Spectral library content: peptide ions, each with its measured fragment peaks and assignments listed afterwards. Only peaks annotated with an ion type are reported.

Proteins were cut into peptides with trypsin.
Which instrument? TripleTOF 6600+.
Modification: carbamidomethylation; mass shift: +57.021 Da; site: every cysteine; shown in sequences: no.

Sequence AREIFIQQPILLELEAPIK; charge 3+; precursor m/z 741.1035
120.081 50 imm F
129.103 30 y1-H2O
357.253 30 y3
429.747 20 b7²⁺
493.767 20 b8²⁺
617.351 60 b5
670.418 60 y6
730.424 77 b6
799.466 50 y7
858.489 81 b7
912.525 43 y8
986.536 41 b8
1025.629 100 y9
1196.659 40 b10
1235.759 90 y11
Assignment confidence: high

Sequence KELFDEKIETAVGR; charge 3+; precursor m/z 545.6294
175.116 20 y1
243.140 20 y5-H2O²⁺
371.234 27 b3
402.243 34 y4
503.289 67 y5
632.328 100 y6
745.403 27 y7
762.364 33 b6
890.469 27 b7
1002.568 25 y9
Assignment confidence: high